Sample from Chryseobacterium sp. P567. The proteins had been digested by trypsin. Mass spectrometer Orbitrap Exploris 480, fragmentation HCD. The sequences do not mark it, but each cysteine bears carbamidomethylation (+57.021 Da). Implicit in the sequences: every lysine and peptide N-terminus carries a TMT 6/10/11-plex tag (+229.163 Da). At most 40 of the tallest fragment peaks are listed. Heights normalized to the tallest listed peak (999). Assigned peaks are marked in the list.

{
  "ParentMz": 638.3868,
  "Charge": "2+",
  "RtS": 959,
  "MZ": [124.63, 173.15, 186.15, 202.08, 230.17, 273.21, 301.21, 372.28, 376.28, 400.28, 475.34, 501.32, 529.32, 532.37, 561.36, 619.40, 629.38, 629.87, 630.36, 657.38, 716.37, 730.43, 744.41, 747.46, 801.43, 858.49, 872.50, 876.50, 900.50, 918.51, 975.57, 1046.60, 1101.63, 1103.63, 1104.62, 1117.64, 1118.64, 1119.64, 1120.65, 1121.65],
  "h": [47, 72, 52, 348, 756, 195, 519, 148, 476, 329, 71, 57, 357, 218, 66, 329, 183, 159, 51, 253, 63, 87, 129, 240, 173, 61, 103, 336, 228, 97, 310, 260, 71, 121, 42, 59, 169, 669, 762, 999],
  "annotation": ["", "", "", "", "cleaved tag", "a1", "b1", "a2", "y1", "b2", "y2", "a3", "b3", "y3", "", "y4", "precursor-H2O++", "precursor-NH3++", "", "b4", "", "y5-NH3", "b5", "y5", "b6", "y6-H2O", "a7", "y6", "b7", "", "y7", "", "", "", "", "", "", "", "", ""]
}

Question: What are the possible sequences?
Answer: AVEQSGVK
Probability correct: 0.99